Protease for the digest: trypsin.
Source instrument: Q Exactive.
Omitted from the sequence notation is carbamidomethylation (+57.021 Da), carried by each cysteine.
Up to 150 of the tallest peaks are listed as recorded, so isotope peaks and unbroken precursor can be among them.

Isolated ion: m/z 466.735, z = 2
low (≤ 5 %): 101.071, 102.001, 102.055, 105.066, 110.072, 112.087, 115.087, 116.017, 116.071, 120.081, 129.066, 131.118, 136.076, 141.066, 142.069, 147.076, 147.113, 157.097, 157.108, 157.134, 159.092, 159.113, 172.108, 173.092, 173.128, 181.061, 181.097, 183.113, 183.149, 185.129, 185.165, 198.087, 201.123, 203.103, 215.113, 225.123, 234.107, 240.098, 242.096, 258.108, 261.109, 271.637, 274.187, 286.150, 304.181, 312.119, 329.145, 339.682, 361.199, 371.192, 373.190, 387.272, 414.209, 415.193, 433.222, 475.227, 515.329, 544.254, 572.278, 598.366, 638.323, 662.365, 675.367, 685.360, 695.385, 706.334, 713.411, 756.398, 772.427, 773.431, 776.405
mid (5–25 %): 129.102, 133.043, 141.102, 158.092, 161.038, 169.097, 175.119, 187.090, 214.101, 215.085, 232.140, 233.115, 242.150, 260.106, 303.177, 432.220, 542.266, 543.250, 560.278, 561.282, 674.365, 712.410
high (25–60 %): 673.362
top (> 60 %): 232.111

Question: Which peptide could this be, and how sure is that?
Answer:
1. CVIQEAGR: very strong, 99%

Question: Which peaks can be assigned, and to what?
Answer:
  101.071 imm(Q)
  102.055 imm(E)
  112.087 imm(R-NH3)
  129.066 internal AG
  133.043 a1
  157.108 y1-H2O
  158.092 y1-NH3
  175.119 y1
  215.113 y2-NH3
  232.111 a2
  232.140 y2
  233.115 a2 13C
  240.098 internal QE-H2O
  242.096 b2-H2O
  242.150 internal IQ
  258.108 internal QE
  260.106 b2
  261.109 b2 13C
  271.637 y5-H2O++
  286.150 y3-NH3
  303.177 y3
  304.181 y3 13C
  329.145 internal QEA
  371.192 internal IQE
  373.190 b3
  414.209 y4-H2O
  415.193 y4-NH3
  432.220 y4
  433.222 y4 13C
  542.266 y5-H2O
  543.250 y5-NH3
  544.254 y5-NH3 13C
  560.278 y5
  561.282 y5 13C
  673.362 y6
  674.365 y6 13C
  675.367 y6 13C2
  772.427 y7
  773.431 y7 13C